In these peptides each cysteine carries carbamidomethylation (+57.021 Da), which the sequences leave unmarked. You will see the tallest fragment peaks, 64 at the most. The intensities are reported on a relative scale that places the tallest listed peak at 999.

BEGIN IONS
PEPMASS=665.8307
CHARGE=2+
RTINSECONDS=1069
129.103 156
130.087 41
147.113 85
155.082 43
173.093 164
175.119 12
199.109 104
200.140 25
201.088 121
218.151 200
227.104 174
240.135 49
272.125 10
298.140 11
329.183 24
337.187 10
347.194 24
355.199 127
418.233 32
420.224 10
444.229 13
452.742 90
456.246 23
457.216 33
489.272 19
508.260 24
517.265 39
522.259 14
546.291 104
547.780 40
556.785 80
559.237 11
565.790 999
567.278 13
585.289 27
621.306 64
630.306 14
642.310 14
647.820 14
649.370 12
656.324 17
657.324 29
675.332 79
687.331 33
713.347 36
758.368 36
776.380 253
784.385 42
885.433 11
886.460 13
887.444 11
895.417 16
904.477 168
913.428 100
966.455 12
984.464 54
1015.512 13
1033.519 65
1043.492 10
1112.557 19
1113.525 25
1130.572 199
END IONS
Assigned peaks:
- y11++, 565.790
- y8, 776.380
- y2, 218.151
- y11, 1130.572
- int EP, 227.104
- y9, 904.477
- a2, 173.093
- y1-H2O, 129.103
- int PEK, 355.199
- b2, 201.088
- y6, 546.291
- int EP-CO, 199.109
- b9, 913.428
- y9++, 452.742
- y1, 147.113
- y11-H2O++, 556.785
- y7, 675.332
- y10, 1033.519
- y12-H2O++, 621.306
- b10, 984.464
- y1-NH3, 130.087
- y10++, 517.265
- y8-H2O, 758.368
- b9++, 457.216
- y4, 418.233
- int PEKTE, 585.289
- y2-H2O, 200.140
- y3, 347.194
- y10-H2O++, 508.260
- y3-H2O, 329.183
- int PEKT, 456.246
- y11-H2O, 1112.557
- y5, 489.272
- b6, 656.324
- b9-H2O, 895.417
- y12++, 630.306
- int PEKTEG, 642.310
- y9-H2O, 886.460
- y10-H2O, 1015.512
- y9-NH3++, 444.229
- b10-H2O, 966.455
- y9-NH3, 887.444
- b3, 298.140
- a9, 885.433
- int AAE, 272.125
- int PEK-H2O, 337.187
Candidate peptides:
1) AEPEKTEGAAEAK (almost certain)
PTMs: none
Elemental formula: C55H91N15O23
Protein: Brain acid soluble protein 1 (BASP1, P80723)
Location: 85-97
Protein's organism: Homo sapiens
Residues whose order the peaks leave open: none

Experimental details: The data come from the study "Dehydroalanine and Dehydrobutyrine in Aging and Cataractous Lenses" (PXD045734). The sample under study is from Homo sapiens. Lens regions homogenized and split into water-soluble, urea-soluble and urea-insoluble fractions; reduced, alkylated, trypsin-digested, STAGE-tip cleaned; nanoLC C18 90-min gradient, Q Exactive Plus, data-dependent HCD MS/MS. Sample conditions: material: lens fiber cells; extract: urea-insoluble fraction; lens region: inner nucleus. Peptides were produced with trypsin as the protease. How were the ions fragmented? By HCD.